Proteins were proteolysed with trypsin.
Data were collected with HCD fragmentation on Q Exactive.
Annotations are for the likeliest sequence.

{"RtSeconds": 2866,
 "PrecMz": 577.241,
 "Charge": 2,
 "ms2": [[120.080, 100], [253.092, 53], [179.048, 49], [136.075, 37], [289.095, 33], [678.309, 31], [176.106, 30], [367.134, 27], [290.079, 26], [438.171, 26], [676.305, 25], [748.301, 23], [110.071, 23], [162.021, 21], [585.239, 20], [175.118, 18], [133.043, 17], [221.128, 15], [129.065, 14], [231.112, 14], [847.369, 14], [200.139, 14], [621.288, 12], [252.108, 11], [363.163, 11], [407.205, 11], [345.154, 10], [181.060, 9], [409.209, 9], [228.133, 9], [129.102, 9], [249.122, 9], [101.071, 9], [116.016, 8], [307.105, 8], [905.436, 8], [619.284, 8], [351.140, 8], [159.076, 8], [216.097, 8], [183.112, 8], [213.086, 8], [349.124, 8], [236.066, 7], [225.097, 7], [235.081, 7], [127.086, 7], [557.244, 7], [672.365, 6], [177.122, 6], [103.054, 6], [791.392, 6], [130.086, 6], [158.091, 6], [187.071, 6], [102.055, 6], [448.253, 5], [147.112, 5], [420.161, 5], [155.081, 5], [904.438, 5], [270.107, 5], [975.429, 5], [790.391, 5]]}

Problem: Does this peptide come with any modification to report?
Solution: Yes, it bears carbamidomethylation on C9.

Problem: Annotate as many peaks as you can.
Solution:
- 179.048: y1 +C(cam)
- 307.105: y2 +Q
- 253.092: b2 +DH
- 367.134: b3 +N
- 438.171: b4 +A
- 585.239: b5 +F
- 748.301: b6 +Y
- 847.369: b7 +V
- 975.429: b8 +Q
- 289.095: y2-H2O
- 290.079: y2-NH3
- 235.081: b2-H2O
- 349.124: b3-H2O
- 420.161: b4-H2O
- 225.097: a2
- 557.244: a5
- 200.139: int(VQ-CO)
- 228.133: int(VQ)
- 252.108: int(HN)
- 101.071: Imm-Q
- 110.071: Imm-H
- 120.080: Imm-F
- 133.043: Imm-C(cam)
- 136.075: Imm-Y

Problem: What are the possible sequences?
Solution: DHNAFYVQC(cam)
Estimated probability: 0.99

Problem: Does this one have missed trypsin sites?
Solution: None present.

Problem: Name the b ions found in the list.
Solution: b2, b3, b4, b5, b6, b7 and b8.

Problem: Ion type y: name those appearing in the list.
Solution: y1 and y2.

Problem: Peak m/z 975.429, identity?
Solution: The peak at m/z 975.429 is the ion b8, which here means the first 8 residues (DHNAFYVQ), charge 1+.